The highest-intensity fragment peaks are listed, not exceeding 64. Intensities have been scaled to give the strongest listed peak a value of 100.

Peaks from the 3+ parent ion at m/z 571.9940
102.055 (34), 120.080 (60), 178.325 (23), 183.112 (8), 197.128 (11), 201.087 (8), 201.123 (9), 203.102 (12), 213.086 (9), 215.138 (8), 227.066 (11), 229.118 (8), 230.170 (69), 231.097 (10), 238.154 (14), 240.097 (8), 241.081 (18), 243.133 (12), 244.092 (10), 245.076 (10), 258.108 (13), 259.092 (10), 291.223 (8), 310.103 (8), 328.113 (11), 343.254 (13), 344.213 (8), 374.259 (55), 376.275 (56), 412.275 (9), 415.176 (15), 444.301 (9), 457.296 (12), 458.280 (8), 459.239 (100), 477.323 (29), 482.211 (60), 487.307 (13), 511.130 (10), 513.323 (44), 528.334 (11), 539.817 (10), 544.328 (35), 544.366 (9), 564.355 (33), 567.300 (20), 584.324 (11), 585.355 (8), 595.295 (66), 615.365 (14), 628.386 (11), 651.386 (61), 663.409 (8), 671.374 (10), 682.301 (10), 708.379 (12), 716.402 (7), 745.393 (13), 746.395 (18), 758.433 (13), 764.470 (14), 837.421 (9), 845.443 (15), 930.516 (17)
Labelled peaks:
102.055  E immonium
230.170  cleaved tag
376.275  y1
477.323  y2
482.211  b2
564.355  y3
567.300  a3
595.295  b3
651.386  y4
708.379  b4
764.470  y5
837.421  b5
Match: [+229.1629]-TC[+47.9847]ILEILSSTK[+229.1629] (prob. 90%)
Modified residues: a TMT 6/10/11-plex tag on the N-terminus, trioxidation on C2 and a TMT 6/10/11-plex tag on K11 | Molecular formula: C68[13C]8H134N14[15N]2O25S | Theoretical neutral mass: 1712.9636 Da | Bond coverage: 9 of 10 | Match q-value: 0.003 | Organism: Mus musculus

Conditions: The material is from Mus musculus. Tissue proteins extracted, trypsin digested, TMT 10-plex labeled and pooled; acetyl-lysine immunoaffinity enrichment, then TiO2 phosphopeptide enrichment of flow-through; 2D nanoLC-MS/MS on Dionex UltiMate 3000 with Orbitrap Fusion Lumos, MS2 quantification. Experimental condition: strain: C57BL/6J; material: quadriceps muscle; extract: TiO2 phosphopeptide enrichment (acetyl-lysine flow-through); sex: female; mixed groups: young, aged, aged + Corylin, pooled reference. The proteins had been digested by trypsin. Tandem mass spectra were obtained on Orbitrap Fusion Lumos.